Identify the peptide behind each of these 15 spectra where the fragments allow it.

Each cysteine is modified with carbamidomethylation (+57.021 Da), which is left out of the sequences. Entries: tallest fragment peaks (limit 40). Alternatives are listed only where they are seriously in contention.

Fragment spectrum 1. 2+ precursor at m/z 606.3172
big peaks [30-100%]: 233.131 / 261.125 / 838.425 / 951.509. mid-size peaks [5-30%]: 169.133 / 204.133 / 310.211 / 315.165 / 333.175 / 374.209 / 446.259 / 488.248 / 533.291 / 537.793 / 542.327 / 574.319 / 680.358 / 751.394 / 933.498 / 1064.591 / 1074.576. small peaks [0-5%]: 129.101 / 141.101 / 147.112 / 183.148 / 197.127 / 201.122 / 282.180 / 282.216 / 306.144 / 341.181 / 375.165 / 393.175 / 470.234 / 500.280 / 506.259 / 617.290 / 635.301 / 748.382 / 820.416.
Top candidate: M[Oxidation]ILSAFSLEGK (99%)
Error: -5.7 ppm
Residues whose order the peaks leave open: none
Ion assignments:
* 147.112 = y1+
* 204.133 = y2+
* 333.175 = y3+
* 446.259 = y4+
* 533.291 = y5+
* 680.358 = y6+
* 751.394 = y7+
* 838.425 = y8+
* 951.509 = y9+
* 1064.591 = y10+
* 261.125 = b2+
* 374.209 = b3+
* 129.101 = y1-H2O+
* 315.165 = y3-H2O+
* 820.416 = y8-H2O+
* 933.498 = y9-H2O+
* 197.127 = b2-CH4SO+
* 310.211 = b3-CH4SO+
* 233.131 = a2+
* 574.319 = parent-CH4SO++
* 201.122 = internal LS
* 306.144 = internal SAF
* 393.175 = internal SAFS

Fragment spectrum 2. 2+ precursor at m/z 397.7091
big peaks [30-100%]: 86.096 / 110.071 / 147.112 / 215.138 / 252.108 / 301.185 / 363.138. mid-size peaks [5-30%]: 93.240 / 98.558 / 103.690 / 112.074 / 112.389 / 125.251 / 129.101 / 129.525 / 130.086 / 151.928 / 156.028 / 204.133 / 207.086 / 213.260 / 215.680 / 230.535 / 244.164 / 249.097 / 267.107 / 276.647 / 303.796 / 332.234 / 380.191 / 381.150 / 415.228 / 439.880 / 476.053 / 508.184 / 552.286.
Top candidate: LEHNPGK (98%)
Error: -5.8 ppm
Residues whose order the peaks leave open: L1-E2
Ion assignments:
* 147.112 = y1+
* 204.133 = y2+
* 301.185 = y3+
* 415.228 = y4+
* 552.286 = y5+
* 276.647 = y5++
* 380.191 = b3+
* 129.101 = y1-H2O+
* 130.086 = y1-NH3+
* 215.138 = a2+
* 249.097 = internal EH-H2O
* 252.108 = internal HN
* 267.107 = internal EH
* 363.138 = internal EHN-H2O
* 381.150 = internal EHN
* 86.096 = L/I immonium
* 110.071 = H immonium

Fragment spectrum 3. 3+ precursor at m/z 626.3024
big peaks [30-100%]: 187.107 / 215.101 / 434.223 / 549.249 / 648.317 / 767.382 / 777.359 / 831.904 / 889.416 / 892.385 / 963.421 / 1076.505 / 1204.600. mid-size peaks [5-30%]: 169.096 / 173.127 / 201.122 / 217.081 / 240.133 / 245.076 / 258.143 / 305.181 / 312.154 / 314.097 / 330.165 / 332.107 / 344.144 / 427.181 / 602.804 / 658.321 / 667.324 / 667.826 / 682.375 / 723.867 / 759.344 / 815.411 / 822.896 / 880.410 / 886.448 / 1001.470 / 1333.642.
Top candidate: VDESLEKLADEVDESAK (99%)
Error: -5.1 ppm
Residues whose order the peaks leave open: S15-K17
Ion assignments:
* 305.181 = y3+
* 434.223 = y4+
* 549.249 = y5+
* 648.317 = y6+
* 777.359 = y7+
* 892.385 = y8+
* 963.421 = y9+
* 1076.505 = y10+
* 1204.600 = y11+
* 602.804 = y11++
* 1333.642 = y12+
* 667.324 = y12++
* 723.867 = y13++
* 767.382 = y14++
* 831.904 = y15++
* 889.416 = y16++
* 215.101 = b2+
* 344.144 = b3+
* 201.122 = y2-NH3+
* 759.344 = y7-H2O+
* 658.321 = y12-H2O++
* 822.896 = y15-H2O++
* 880.410 = y16-H2O++
* 187.107 = a2+
* 217.081 = internal ES
* 240.133 = internal EK-H2O
* 245.076 = internal DE
* 258.143 = internal EK
* 312.154 = internal ESL-H2O
* 314.097 = internal DES-H2O
* 330.165 = internal ESL
* 332.107 = internal DES
* 667.826 = y12++ isotope

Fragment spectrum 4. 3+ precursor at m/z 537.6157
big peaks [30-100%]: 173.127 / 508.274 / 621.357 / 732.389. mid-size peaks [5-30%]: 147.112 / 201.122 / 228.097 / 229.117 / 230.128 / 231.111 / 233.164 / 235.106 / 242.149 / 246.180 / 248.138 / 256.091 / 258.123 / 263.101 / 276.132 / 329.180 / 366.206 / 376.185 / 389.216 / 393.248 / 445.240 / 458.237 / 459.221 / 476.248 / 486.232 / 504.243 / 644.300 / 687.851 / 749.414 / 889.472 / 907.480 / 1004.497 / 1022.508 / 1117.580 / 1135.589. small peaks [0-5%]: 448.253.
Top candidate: SLQFLDGTQLDFVK (99%)
Error: -6.1 ppm
Residues whose order the peaks leave open: S1-L2, G7-T8
Ion assignments:
* 147.112 = y1+
* 246.180 = y2+
* 393.248 = y3+
* 508.274 = y4+
* 621.357 = y5+
* 749.414 = y6+
* 907.480 = y8+
* 1022.508 = y9+
* 1135.589 = y10+
* 201.122 = b2+
* 329.180 = b3+
* 476.248 = b4+
* 732.389 = y6-NH3+
* 366.206 = y6-H2O++
* 889.472 = y8-H2O+
* 445.240 = y8-H2O++
* 1004.497 = y9-H2O+
* 1117.580 = y10-H2O+
* 458.237 = b4-H2O+
* 459.221 = b4-NH3+
* 173.127 = a2+
* 448.253 = a4+
* 229.117 = internal LD
* 235.106 = internal DF-CO
* 242.149 = internal LQ
* 248.138 = internal QF-CO
* 263.101 = internal DF
* 276.132 = internal QF
* 376.185 = internal FLD
* 389.216 = internal LQF
* 504.243 = internal QFLD

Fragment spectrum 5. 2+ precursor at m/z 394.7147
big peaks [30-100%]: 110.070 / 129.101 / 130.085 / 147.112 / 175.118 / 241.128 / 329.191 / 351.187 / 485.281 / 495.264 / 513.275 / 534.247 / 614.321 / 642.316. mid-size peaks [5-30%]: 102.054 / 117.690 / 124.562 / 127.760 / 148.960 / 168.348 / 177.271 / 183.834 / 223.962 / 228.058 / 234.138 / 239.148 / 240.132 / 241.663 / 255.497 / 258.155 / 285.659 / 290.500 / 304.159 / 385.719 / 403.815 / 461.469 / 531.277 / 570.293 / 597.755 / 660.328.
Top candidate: TRAPSEK (80%)
Ion assignments:
* 147.112 = y1+
* 531.277 = y5+
* 258.155 = b2+
* 329.191 = b3+
* 513.275 = b5+
* 642.316 = b6+
* 129.101 = y1-H2O+
* 130.085 = y1-NH3+
* 241.128 = b2-NH3+
* 495.264 = b5-H2O+
* 485.281 = a5+
* 614.321 = a6+
* 102.054 = E immonium

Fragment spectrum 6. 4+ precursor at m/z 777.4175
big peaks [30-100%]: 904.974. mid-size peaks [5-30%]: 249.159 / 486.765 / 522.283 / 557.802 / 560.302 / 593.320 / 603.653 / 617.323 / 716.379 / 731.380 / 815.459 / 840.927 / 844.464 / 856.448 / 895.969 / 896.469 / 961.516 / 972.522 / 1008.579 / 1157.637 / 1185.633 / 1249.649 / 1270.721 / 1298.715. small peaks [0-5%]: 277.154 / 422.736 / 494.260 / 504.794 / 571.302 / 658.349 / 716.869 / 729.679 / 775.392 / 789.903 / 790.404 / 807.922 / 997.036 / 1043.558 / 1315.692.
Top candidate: GFTRPTAIQAAAIPPALDGRDVLGSAPTGTGK (90%)
Error: -5.2 ppm
Residues whose order the peaks leave open: G1-A7, A16-D18, G19-L23, G24-A26, P27-K32
Ion assignments:
* 560.302 = y6+
* 775.392 = y9+
* 1315.692 = y14+
* 658.349 = y14++
* 807.922 = y17++
* 856.448 = y18++
* 571.302 = y18+++
* 904.974 = y19++
* 603.653 = y19+++
* 961.516 = y20++
* 997.036 = y21++
* 731.380 = b7+
* 844.464 = b8+
* 422.736 = b8++
* 972.522 = b9+
* 486.765 = b9++
* 1043.558 = b10+
* 522.283 = b10++
* 557.802 = b11++
* 1185.633 = b12+
* 593.320 = b12++
* 1298.715 = b13+
* 895.969 = y19-H2O++
* 896.469 = y19-NH3++
* 1157.637 = b23-H2O++
* 1270.721 = a13+
* 494.260 = internal PPALD

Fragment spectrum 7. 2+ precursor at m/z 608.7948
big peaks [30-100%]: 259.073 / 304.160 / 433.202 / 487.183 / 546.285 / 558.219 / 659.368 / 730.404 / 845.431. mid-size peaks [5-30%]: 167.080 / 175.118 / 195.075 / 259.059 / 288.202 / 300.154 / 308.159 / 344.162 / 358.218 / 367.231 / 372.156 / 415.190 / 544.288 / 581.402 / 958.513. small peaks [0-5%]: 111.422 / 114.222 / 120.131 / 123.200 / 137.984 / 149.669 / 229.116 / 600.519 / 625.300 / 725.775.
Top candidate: [Gln->pyro-Glu]-QM[Oxidation]LDAIIEER (99%)
Error: -4.5 ppm
Residues whose order the peaks leave open: Q1-M2
Ion assignments:
* 175.118 = y1+
* 304.160 = y2+
* 433.202 = y3+
* 546.285 = y4+
* 659.368 = y5+
* 730.404 = y6+
* 845.431 = y7+
* 958.513 = y8+
* 259.073 = b2+
* 372.156 = b3+
* 487.183 = b4+
* 558.219 = b5+
* 415.190 = y3-H2O+
* 195.075 = b2-CH4SO+
* 308.159 = b3-CH4SO+
* 344.162 = a3+
* 229.116 = internal LD
* 300.154 = internal LDA

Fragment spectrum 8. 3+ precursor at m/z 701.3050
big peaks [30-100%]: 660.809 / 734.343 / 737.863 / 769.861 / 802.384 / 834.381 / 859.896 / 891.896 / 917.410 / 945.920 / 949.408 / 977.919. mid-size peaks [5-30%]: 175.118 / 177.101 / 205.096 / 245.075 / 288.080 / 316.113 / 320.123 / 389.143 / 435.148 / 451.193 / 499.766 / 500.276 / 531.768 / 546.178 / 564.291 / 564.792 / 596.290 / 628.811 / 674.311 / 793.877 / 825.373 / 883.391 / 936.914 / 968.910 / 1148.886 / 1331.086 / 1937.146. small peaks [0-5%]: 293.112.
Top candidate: FGDDEAFEENVRLEM[Oxidation]ER (99%)
Error: -6.0 ppm
Residues whose order the peaks leave open: N10-E14, M15-E16
Ion assignments:
* 175.118 = y1+
* 451.193 = y3+
* 531.768 = y8++
* 596.290 = y9++
* 660.809 = y10++
* 734.343 = y11++
* 769.861 = y12++
* 834.381 = y13++
* 891.896 = y14++
* 949.408 = y15++
* 977.919 = y16++
* 205.096 = b2+
* 320.123 = b3+
* 435.148 = b4+
* 499.766 = y8-CH4SO++
* 564.291 = y9-CH4SO++
* 628.811 = y10-CH4SO++
* 737.863 = y12-CH4SO++
* 802.384 = y13-CH4SO++
* 825.373 = y13-H2O++
* 859.896 = y14-CH4SO++
* 917.410 = y15-CH4SO++
* 945.920 = y16-CH4SO++
* 968.910 = y16-H2O++
* 546.178 = b5-H2O+
* 177.101 = a2+
* 245.075 = internal DE
* 288.080 = internal GDD
* 316.113 = internal DEA
* 564.792 = y9-CH4SO++ isotope

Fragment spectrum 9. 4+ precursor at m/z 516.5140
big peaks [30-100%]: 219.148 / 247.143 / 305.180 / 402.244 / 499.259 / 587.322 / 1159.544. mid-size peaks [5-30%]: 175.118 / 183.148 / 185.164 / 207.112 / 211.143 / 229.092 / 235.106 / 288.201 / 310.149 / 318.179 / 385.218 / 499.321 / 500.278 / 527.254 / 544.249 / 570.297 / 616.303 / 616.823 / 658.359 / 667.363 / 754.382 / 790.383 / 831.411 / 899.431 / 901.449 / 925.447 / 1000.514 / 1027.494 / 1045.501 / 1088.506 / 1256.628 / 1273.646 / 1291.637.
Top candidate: VFAYATHPIFSGNAANNLR (99%)
Error: -5.6 ppm
Residues whose order the peaks leave open: V1-F2, Y4-H7, P8-I9, F10-G12, A15-N16
Ion assignments:
* 175.118 = y1+
* 288.201 = y2+
* 402.244 = y3+
* 587.322 = y5+
* 658.359 = y6+
* 1273.646 = y12+
* 247.143 = b2+
* 318.179 = b3+
* 790.383 = b7+
* 1000.514 = b9+
* 1291.637 = b12+
* 385.218 = y3-NH3+
* 499.259 = y4-NH3+
* 570.297 = y5-NH3+
* 899.431 = y9-NH3+
* 1045.501 = y10-H2O+
* 1256.628 = y12-NH3+
* 219.148 = a2+
* 183.148 = internal PI-CO
* 207.112 = internal AY-CO
* 211.143 = internal PI
* 229.092 = internal NN
* 235.106 = internal AY
* 310.149 = internal ATH
* 616.303 = internal PIFSGN

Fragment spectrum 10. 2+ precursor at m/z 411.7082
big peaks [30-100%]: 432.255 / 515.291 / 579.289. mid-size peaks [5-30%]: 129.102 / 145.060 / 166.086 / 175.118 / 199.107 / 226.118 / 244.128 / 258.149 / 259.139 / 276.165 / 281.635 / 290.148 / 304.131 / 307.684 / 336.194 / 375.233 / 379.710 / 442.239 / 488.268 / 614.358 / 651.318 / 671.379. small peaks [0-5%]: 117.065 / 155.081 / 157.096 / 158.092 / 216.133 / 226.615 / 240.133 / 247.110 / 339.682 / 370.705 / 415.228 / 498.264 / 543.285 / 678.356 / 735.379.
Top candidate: SGVM[Oxidation]GVTR (99%)
Error: -5.7 ppm
Residues whose order the peaks leave open: none
Ion assignments:
* 175.118 = y1+
* 276.165 = y2+
* 375.233 = y3+
* 432.255 = y4+
* 579.289 = y5+
* 290.148 = y5++
* 678.356 = y6+
* 339.682 = y6++
* 735.379 = y7+
* 145.060 = b2+
* 244.128 = b3+
* 158.092 = y1-NH3+
* 259.139 = y2-NH3+
* 415.228 = y4-NH3+
* 515.291 = y5-CH4SO+
* 258.149 = y5-CH4SO++
* 281.635 = y5-NH3++
* 614.358 = y6-CH4SO+
* 307.684 = y6-CH4SO++
* 671.379 = y7-CH4SO+
* 226.118 = b3-H2O+
* 117.065 = a2+
* 216.133 = a3+
* 379.710 = parent-CH4SO++
* 129.102 = internal GV-CO
* 157.096 = internal GV
* 247.110 = internal VM[Oxidation]
* 304.131 = internal GVM[Oxidation]

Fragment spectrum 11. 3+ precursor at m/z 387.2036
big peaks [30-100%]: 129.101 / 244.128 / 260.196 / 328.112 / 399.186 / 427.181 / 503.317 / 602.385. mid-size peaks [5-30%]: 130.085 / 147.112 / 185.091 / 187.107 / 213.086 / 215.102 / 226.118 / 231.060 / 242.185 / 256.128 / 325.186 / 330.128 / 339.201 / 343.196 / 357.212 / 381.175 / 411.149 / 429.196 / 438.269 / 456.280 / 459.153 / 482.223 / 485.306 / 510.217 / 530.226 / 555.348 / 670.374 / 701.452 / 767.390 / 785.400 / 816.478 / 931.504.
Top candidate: MPDDVVDKLK (99%)
Error: -5.6 ppm
Residues whose order the peaks leave open: M1-P2, D7-K8
Ion assignments:
* 147.112 = y1+
* 260.196 = y2+
* 503.317 = y4+
* 602.385 = y5+
* 701.452 = y6+
* 816.478 = y7+
* 931.504 = y8+
* 459.153 = b4+
* 129.101 = y1-H2O+
* 130.085 = y1-NH3+
* 242.185 = y2-H2O+
* 485.306 = y4-H2O+
* 328.112 = internal PDD
* 330.128 = internal DDV
* 343.196 = internal VDK
* 357.212 = internal DKL
* 427.181 = internal PDDV
* 429.196 = internal DDVV
* 456.280 = internal VDKL

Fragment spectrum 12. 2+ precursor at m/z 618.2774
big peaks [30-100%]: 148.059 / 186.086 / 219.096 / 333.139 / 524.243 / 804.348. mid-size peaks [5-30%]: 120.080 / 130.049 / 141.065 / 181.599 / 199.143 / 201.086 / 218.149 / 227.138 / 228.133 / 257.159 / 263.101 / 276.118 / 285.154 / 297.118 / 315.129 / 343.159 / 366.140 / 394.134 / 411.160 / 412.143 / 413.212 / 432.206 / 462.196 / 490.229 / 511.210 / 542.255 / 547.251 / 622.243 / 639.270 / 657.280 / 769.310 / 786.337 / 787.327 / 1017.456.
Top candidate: EGQNLDFVGGAE (99%)
Error: -5.1 ppm
Residues whose order the peaks leave open: E1-Q3, N4-L5
Ion assignments:
* 148.059 = y1+
* 219.096 = y2+
* 276.118 = y3+
* 333.139 = y4+
* 432.206 = y5+
* 315.129 = b3+
* 542.255 = b5+
* 657.280 = b6+
* 804.348 = b7+
* 1017.456 = b10+
* 130.049 = y1-H2O+
* 201.086 = y2-H2O+
* 297.118 = b3-H2O+
* 411.160 = b4-H2O+
* 412.143 = b4-NH3+
* 524.243 = b5-H2O+
* 639.270 = b6-H2O+
* 786.337 = b7-H2O+
* 787.327 = b7-NH3+
* 186.086 = internal GQ
* 228.133 = internal NL
* 263.101 = internal DF
* 285.154 = internal VGGA
* 343.159 = internal NLD
* 413.212 = internal GQNL
* 490.229 = internal NLDF
* 120.080 = F immonium

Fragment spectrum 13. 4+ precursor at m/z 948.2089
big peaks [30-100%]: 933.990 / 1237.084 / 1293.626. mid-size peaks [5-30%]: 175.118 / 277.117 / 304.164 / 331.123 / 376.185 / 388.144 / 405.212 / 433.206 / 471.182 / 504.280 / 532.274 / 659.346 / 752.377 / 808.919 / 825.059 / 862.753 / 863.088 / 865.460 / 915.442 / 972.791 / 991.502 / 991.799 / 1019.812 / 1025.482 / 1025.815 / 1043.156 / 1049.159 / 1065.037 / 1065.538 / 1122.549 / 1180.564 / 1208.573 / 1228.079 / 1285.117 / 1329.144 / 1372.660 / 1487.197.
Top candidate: GVFEVLATGGDSALGGDDFDHLLADYIREQAGIPDR (99%)
Error: -5.7 ppm
Residues whose order the peaks leave open: G1-F3, G10-D11, G16-D17, A24-D25, Y26-D35
Ion assignments:
* 175.118 = y1+
* 659.346 = y11++
* 752.377 = y13++
* 808.919 = y14++
* 865.460 = y15++
* 933.990 = y16++
* 991.502 = y17++
* 1065.037 = y18++
* 1122.549 = y19++
* 1208.573 = y21++
* 825.059 = y22+++
* 1293.626 = y23++
* 862.753 = y23+++
* 1329.144 = y24++
* 1372.660 = y25++
* 915.442 = y25+++
* 972.791 = y27+++
* 1487.197 = y28++
* 991.799 = y28+++
* 1025.482 = y29+++
* 1049.159 = y30+++
* 304.164 = b3+
* 433.206 = b4+
* 532.274 = b5+
* 1285.117 = y23-NH3++
* 405.212 = a4+
* 504.280 = a5+
* 277.117 = internal FE
* 331.123 = internal TGGD
* 376.185 = internal VFE
* 863.088 = y23+++ isotope
* 1025.815 = y29+++ isotope
* 1065.538 = y18++ isotope

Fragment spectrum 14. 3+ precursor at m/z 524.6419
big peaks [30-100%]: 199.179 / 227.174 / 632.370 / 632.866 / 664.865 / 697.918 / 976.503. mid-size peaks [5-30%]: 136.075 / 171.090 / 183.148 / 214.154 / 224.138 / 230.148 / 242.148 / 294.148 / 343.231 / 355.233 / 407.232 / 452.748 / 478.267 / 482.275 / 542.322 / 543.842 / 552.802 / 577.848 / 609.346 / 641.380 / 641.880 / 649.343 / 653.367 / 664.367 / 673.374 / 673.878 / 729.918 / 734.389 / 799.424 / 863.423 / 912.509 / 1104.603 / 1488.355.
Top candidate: IIQLKLEQQALM[Oxidation]K (99%)
Error: -4.9 ppm
Residues whose order the peaks leave open: M12-K13
Ion assignments:
* 294.148 = y2+
* 407.232 = y3+
* 478.267 = y4+
* 734.389 = y6+
* 863.423 = y7+
* 976.503 = y8+
* 1104.603 = y9+
* 552.802 = y9++
* 609.346 = y10++
* 673.374 = y11++
* 729.918 = y12++
* 227.174 = b2+
* 355.233 = b3+
* 230.148 = y2-CH4SO+
* 343.231 = y3-CH4SO+
* 799.424 = y7-CH4SO+
* 912.509 = y8-CH4SO+
* 641.380 = y11-CH4SO++
* 664.367 = y11-H2O++
* 664.865 = y11-NH3++
* 697.918 = y12-CH4SO++
* 199.179 = a2+
* 214.154 = internal IQ-CO
* 242.148 = internal IQ
* 641.880 = y11-CH4SO++ isotope
* 673.878 = y11++ isotope

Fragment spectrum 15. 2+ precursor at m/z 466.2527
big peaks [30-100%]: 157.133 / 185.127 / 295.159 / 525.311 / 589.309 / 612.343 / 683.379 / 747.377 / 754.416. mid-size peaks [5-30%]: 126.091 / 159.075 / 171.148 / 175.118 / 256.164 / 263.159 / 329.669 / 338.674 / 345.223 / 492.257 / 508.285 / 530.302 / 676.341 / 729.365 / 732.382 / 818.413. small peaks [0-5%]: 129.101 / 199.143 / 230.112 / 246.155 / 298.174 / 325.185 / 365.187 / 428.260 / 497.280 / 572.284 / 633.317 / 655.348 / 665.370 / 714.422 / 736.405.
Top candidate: LAASPM[Oxidation]VAR (99%)
Error: -5.2 ppm
Residues whose order the peaks leave open: none
Ion assignments:
* 175.118 = y1+
* 246.155 = y2+
* 345.223 = y3+
* 492.257 = y4+
* 589.309 = y5+
* 295.159 = y5++
* 676.341 = y6+
* 338.674 = y6++
* 747.377 = y7+
* 818.413 = y8+
* 185.127 = b2+
* 256.164 = b3+
* 428.260 = y4-CH4SO+
* 525.311 = y5-CH4SO+
* 572.284 = y5-NH3+
* 263.159 = y5-CH4SO++
* 612.343 = y6-CH4SO+
* 329.669 = y6-H2O++
* 683.379 = y7-CH4SO+
* 729.365 = y7-H2O+
* 365.187 = y7-H2O++
* 754.416 = y8-CH4SO+
* 325.185 = b4-H2O+
* 157.133 = a2+
* 159.075 = internal AS
* 230.112 = internal AAS

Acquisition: The digesting enzyme was trypsin. Tandem mass spectra were obtained on Orbitrap Fusion Lumos by means of HCD fragmentation.